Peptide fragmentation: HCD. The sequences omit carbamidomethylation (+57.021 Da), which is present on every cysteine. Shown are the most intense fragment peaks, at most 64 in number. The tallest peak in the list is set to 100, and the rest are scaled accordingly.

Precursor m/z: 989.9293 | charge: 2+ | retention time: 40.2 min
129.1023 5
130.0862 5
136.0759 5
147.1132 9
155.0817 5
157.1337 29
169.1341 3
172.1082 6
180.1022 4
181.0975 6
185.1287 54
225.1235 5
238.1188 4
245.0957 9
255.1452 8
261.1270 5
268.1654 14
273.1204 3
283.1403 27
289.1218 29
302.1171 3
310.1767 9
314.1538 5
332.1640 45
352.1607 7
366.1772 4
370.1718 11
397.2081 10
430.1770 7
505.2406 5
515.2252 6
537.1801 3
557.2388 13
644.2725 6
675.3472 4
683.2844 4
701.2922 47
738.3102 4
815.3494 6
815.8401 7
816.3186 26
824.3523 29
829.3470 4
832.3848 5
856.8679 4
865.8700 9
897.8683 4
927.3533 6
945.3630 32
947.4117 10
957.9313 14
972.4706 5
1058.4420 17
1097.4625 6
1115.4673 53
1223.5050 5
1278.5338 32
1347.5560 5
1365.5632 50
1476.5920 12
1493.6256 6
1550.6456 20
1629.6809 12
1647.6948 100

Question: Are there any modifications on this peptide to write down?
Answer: Yes. Modification entry: oxidation on M3.

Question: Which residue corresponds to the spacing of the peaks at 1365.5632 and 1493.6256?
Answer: The gap comes to 128.0624. The residue that fits is glutamine (Q), residue mass 128.0586.

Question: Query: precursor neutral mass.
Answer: 1977.844 Da, from (m/z − 1.00728) × 2.

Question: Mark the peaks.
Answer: 129.1023 [y1-H2O], 130.0862 [y1-NH3], 136.0759 [Imm-Y], 147.1132 [y1], 155.0817 [int(PG)], 157.1337 [a2], 185.1287 [b2], 245.0957 [int(M(+15.99)P)], 261.1270 [int(IM(+15.99))], 268.1654 [b3-CH4SO], 273.1204 [int(GQS)], 283.1403 [int(PGQ)], 302.1171 [int(M(+15.99)PG)], 310.1767 [y2], 314.1538 [b3-H2O], 332.1640 [b3], 370.1718 [int(PGQS)], 397.2081 [y3], 430.1770 [int(M(+15.99)PGQ)], 557.2388 [y4], 644.2725 [y5], 683.2844 [y12^2], 701.2922 [y6], 738.3102 [y13-H2O^2], 815.3494 [y15-H2O^2], 815.8401 [y15-NH3^2], 816.3186 [y7], 824.3523 [y15^2], 865.8700 [y16-CH4SO^2], 897.8683 [y16^2], 927.3533 [y8-H2O], 945.3630 [y8], 957.9313 [parent-CH4SO^2], 1058.4420 [y9], 1097.4625 [y10-H2O], 1115.4673 [y10], 1278.5338 [y11], 1347.5560 [y12-H2O], 1365.5632 [y12], 1476.5920 [y13-NH3], 1493.6256 [y13], 1550.6456 [y14], 1629.6809 [y15-H2O], 1647.6948 [y15]

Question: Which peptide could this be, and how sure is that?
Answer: AIM(+15.99)PGQSYGLEDGSCSYK
Confidence: 99%

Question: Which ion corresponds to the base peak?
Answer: m/z 1647.6948, ion y15, the last 15 residues (PGQSYGLEDGSCSYK), charge 1+.